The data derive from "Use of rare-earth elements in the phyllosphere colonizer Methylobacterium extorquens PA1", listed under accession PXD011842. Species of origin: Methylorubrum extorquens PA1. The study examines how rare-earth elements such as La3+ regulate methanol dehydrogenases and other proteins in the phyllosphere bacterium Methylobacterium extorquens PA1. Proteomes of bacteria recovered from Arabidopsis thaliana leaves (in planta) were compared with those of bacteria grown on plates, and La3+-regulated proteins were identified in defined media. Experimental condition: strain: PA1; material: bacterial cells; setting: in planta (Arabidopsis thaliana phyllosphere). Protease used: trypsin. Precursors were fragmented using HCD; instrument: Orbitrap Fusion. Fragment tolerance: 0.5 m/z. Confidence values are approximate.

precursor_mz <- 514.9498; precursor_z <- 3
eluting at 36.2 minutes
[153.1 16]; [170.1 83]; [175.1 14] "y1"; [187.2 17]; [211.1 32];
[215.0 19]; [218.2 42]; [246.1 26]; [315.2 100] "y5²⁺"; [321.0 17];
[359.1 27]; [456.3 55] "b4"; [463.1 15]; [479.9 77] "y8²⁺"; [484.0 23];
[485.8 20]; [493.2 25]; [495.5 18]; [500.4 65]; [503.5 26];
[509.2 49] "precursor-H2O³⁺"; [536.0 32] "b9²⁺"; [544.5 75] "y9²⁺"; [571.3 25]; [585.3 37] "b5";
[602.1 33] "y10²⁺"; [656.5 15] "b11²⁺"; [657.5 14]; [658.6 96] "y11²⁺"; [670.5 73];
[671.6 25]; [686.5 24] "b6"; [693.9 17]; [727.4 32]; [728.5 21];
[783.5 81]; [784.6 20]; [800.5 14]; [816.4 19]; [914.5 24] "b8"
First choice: ARLDETIDRIQGR (prob. 99%)
Modified residues: none
Molecular formula: C63H111N23O22
Theoretical neutral mass: 1541.8274 Da
Error: +0.1 ppm
Matched intensity: 44%